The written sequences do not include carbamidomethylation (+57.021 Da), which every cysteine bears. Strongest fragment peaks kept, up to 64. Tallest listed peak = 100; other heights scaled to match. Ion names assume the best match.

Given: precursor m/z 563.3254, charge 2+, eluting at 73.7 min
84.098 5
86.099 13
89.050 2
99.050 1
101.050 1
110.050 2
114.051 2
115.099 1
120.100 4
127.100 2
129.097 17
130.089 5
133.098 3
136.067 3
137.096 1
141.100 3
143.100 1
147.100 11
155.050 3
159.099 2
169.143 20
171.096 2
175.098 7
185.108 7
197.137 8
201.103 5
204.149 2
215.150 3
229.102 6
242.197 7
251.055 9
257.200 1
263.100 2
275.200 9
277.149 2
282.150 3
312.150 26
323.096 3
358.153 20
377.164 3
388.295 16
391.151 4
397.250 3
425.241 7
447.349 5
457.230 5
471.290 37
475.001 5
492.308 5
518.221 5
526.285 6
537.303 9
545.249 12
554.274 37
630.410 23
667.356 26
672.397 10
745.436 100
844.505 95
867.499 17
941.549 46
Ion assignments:
| m/z | ion |
|---|---|
| 86.099 | imm. L/I |
| 130.089 | y1-NH3 |
| 275.200 | y2 |
| 282.150 | b3 |
| 312.150 | PVD internal |
| 388.295 | y3 |
| 471.290 | y8^2 |
| 554.274 | PVDLE internal |
| 630.410 | y5 |
| 667.356 | PVDLEL internal |
| 745.436 | y6 |
| 844.505 | y7 |
| 941.549 | y8 |
Potential peptides:
1. (ac)-AAPVDLELKK, probability 0.98
Chemical formula: C51H88N12O16
Calculated monoisotopic mass: 1124.6441 Da
Mass error: -7.0 ppm
Protein: Prefoldin subunit 1 (PFDN1, O60925)
Location: 2-11

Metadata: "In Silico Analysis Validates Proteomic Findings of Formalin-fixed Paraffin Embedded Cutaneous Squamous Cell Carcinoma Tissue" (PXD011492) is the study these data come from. The sample analysed here came from Homo sapiens. Conditions of this sample: material: skin tissue, formalin-fixed paraffin-embedded, laser-capture microdissected; clinical group: cutaneous squamous cell carcinoma tumor. For digestion, trypsin was used. The instrument used was LTQ Orbitrap.